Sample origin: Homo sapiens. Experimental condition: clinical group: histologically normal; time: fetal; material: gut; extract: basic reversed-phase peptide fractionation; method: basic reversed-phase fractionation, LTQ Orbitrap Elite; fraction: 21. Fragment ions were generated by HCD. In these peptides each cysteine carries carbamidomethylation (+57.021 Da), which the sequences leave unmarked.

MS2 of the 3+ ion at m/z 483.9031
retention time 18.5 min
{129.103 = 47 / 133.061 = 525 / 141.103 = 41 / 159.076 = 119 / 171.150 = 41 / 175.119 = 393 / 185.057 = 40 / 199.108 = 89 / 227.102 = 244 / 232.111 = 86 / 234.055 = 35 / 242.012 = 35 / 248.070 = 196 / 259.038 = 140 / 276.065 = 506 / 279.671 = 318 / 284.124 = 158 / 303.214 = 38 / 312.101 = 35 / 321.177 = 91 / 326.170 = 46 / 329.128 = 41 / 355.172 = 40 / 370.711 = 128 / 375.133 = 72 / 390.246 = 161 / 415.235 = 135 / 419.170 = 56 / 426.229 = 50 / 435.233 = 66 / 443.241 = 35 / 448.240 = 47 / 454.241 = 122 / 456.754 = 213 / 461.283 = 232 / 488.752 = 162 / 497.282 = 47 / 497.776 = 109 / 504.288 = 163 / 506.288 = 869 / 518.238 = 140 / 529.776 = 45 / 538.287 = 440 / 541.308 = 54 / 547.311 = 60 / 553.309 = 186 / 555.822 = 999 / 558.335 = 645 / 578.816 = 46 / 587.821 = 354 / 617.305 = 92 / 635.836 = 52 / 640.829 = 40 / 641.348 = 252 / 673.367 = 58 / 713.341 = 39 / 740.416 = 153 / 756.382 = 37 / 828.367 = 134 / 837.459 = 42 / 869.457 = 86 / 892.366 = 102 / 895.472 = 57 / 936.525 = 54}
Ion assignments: y1 +R (175.119), y2 +K (303.214), y3 +S (390.246), y4 +A (461.283), y5 +P (558.335), y5 2+ (279.671), y6 +D (673.367), y7 2+ +R (415.235), y8 2+ +M(+15.99) (488.752), y9 2+ +V (538.287), y10 2+ +V (587.821), b2 +DC (276.065), b3 +V (375.133), b7 (892.366), y5-NH3 (541.308), y8-CH4SO 2+ (456.754), y9-CH4SO 2+ (506.288), y9-NH3 2+ (529.776), y10-CH4SO 2+ (555.822), y10-H2O 2+ (578.816), b6-CH4SO (713.341), b7-CH4SO (828.367), a2 (248.070), int. DPA (284.124), int. M(+15.99)RD (419.170), int. VM(+15.99)RD (518.238)
Peptide: DCVVM(+15.99)RDPASKR [confident]
Modifications: oxidation on M5
Chemical formula: C57H100N20O20S2
Matched intensity: 65%
Bond coverage: 10 of 11
Protein match: Heterogeneous nuclear ribonucleoproteins A2/B1 (HNRNPA2B1, P22626)
Protein's organism: Homo sapiens
Order not shown by the fragments: D1-C2